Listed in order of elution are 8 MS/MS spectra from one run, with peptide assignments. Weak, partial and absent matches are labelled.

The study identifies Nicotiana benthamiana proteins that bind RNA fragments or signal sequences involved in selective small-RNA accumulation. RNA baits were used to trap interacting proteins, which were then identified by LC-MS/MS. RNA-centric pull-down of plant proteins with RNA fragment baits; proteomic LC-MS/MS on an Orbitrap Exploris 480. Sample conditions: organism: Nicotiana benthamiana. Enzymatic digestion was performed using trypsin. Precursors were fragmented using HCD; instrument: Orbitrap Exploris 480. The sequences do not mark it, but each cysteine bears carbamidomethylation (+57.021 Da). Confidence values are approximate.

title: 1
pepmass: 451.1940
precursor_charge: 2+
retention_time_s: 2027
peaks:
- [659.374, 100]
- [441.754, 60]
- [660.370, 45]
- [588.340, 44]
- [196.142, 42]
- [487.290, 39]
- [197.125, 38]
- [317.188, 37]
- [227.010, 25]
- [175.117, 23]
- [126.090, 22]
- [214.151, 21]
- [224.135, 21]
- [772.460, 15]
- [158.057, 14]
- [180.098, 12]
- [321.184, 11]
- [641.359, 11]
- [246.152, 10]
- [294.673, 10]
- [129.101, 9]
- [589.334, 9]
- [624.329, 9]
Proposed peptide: not identified
Measured neutral mass: 900.373 Da

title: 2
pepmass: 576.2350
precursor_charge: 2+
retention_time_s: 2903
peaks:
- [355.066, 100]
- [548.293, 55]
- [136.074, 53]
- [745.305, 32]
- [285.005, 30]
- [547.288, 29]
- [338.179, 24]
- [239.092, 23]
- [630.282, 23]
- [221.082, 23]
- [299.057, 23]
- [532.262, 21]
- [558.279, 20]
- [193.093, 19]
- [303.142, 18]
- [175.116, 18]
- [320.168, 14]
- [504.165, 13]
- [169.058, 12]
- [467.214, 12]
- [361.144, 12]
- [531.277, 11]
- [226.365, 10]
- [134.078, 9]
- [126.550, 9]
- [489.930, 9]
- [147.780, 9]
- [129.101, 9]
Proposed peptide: EGGYDYEYR, probability 0.80
Measured neutral mass: 1150.455 Da
Annotated peaks: 175.12 y1, 338.18 y2, 630.28 y4, 745.31 y5, 169.06 b2-18, 504.17 b5-18, 136.07 Imm-Y

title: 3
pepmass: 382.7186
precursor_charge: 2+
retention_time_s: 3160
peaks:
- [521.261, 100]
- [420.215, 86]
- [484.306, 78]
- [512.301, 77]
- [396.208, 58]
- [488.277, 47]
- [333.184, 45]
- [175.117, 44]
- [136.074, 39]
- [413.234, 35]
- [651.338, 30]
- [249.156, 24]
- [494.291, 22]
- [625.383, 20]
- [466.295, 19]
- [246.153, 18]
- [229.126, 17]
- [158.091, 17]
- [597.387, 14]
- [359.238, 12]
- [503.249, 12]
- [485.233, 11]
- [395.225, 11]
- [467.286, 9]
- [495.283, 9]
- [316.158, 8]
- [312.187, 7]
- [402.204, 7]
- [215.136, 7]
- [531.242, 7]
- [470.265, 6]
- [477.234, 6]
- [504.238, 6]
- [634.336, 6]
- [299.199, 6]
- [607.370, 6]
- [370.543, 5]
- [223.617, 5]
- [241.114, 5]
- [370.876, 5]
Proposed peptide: unassigned
Measured neutral mass: 763.423 Da

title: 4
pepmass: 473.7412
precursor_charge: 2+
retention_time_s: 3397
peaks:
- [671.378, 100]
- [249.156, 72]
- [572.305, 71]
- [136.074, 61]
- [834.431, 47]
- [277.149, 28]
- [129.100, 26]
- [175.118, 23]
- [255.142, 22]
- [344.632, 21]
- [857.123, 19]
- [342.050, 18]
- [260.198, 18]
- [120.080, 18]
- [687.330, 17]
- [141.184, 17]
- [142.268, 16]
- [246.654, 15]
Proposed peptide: KMDATPQR, probability 0.70
Measured neutral mass: 945.468 Da
Annotated peaks: 175.12 y1, 572.31 y5, 687.33 y6

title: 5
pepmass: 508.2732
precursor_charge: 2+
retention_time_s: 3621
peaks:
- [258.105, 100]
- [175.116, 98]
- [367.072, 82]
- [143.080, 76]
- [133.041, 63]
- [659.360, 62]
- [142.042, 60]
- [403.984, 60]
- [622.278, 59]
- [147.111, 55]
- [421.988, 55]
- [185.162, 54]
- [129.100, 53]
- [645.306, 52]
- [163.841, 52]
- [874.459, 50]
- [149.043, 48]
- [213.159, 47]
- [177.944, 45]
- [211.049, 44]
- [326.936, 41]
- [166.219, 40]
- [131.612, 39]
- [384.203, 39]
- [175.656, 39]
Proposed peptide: not identified
Measured neutral mass: 1014.532 Da

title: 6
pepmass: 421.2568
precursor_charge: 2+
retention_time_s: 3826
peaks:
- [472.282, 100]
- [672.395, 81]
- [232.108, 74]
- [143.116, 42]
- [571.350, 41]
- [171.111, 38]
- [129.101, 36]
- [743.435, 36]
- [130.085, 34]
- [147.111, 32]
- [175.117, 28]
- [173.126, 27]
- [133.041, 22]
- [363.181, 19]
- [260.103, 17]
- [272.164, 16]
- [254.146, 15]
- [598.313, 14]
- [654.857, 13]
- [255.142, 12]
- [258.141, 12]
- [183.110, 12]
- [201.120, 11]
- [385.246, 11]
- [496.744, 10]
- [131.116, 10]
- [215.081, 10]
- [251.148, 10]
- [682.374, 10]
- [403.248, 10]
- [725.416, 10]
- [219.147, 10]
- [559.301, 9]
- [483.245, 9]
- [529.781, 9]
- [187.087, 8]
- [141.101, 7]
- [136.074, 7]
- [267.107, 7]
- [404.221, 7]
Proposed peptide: unknown
Measured neutral mass: 840.499 Da

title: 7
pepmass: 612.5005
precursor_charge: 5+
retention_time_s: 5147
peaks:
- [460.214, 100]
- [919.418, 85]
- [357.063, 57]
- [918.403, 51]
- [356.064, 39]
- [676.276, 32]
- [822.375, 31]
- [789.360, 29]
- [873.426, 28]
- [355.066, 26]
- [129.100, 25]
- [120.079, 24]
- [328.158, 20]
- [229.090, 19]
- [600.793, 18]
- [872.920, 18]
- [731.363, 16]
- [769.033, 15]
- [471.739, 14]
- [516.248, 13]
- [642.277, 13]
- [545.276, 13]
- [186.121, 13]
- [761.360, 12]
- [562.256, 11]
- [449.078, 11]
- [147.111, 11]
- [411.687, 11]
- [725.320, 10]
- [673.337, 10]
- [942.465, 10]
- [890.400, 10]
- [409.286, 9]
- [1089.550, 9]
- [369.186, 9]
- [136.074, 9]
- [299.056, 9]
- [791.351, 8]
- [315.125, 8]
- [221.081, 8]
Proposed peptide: NNVGEQITDASGKPADPFQFGGGHFRPSK, probability 0.90
Measured neutral mass: 3057.466 Da
Annotated peaks: 147.11 y1, 471.74 y9^2, 1089.55 y10, 545.28 y10^2, 731.36 y13^2, 872.92 y16^2, 229.09 b2, 328.16 b3, 642.28 b6, 129.10 y1-18, 600.79 y11-17^2, 120.08 Imm-F, 873.43 y16^2 M+1

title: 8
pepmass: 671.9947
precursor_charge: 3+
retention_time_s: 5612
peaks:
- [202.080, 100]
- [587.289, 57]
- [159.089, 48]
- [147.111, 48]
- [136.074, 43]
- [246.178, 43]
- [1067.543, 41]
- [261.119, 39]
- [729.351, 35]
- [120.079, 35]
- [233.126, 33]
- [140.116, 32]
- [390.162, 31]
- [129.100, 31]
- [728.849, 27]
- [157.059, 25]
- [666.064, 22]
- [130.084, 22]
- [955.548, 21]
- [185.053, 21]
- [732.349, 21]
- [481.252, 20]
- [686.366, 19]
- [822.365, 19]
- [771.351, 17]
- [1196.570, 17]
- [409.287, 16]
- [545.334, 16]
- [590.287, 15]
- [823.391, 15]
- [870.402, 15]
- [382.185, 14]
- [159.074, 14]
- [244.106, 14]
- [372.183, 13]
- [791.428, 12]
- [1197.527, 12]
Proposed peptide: SNLGWPYEPFHVPEDVK, probability 0.90
Measured neutral mass: 2012.962 Da
Annotated peaks: 147.11 y1, 246.18 y2, 686.37 y6, 1067.54 y9, 1196.57 y10, 728.85 y12^2, 202.08 b2, 372.18 b4, 129.10 y1-18, 130.08 y1-17, 590.29 y10-17^2, 185.05 b2-17, 233.13 PY-28 internal, 244.11 GW internal, 261.12 PY internal, 382.19 PFH internal, 390.16 PYE internal, 481.25 PFHV internal, 120.08 Imm-F, 136.07 Imm-Y, 159.09 Imm-W, 729.35 y12^2 M+1